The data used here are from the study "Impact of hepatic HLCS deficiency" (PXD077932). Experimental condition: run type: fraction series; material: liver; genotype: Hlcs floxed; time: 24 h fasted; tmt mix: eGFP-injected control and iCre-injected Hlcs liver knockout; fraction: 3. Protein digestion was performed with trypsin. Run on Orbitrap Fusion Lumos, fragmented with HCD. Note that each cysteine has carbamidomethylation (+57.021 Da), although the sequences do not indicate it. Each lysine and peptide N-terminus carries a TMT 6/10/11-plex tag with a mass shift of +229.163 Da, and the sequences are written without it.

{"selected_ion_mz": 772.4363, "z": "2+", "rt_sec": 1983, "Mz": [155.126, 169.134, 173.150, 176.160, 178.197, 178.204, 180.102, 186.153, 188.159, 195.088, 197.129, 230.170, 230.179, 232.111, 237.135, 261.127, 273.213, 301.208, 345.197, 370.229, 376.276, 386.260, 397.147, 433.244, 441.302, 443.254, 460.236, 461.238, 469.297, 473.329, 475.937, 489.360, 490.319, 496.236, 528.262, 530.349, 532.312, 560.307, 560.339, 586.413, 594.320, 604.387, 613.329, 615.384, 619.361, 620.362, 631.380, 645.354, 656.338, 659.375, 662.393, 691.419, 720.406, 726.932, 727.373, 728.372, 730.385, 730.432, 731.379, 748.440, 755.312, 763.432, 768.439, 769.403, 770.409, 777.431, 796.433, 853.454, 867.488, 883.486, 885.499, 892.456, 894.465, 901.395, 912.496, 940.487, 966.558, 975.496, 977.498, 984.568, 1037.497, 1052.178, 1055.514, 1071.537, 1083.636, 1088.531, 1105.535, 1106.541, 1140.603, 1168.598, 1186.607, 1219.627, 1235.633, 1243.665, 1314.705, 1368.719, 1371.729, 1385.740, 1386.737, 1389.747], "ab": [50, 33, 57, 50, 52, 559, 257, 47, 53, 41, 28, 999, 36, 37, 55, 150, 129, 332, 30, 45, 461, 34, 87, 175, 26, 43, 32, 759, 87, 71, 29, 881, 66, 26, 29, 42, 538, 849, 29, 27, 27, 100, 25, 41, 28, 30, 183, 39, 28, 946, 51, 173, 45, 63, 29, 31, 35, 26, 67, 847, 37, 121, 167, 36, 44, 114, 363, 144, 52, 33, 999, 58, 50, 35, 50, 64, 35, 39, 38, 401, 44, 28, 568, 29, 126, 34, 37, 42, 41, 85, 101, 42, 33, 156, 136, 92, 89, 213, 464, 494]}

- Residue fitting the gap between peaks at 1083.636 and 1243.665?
  The residue mass of cysteine (C) with carbamidomethylation is 160.031, which matches the gap of 160.029.

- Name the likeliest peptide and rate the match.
  * ACVVHGSDLK: high

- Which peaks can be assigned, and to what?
  195.088 [internal HG] | 230.170 [whole tag] | 237.135 [internal VH] | 273.213 [a1] | 301.208 [b1] | 376.276 [y1] | 397.147 [internal HGSD] | 433.244 [a2] | 443.254 [y6^2] | 461.238 [b2] | 489.360 [y2] | 496.236 [internal CVVH] | 528.262 [b8^2] | 532.312 [a3] | 560.307 [b3] | 604.387 [y3] | 613.329 [y9-H2O^2] | 631.380 [a4] | 659.375 [b4] | 691.419 [y4] | 730.432 [y5-H2O] | 748.440 [y5] | 763.432 [p-H2O^2] | 768.439 [a5] | 796.433 [b5] | 853.454 [b6] | 867.488 [y6-H2O] | 885.499 [y6] | 912.496 [a7] | 940.487 [b7] | 966.558 [y7-H2O] | 984.568 [y7] | 1037.497 [b8-H2O] | 1055.514 [b8] | 1083.636 [y8] | 1140.603 [a9] | 1168.598 [b9] | 1243.665 [y9]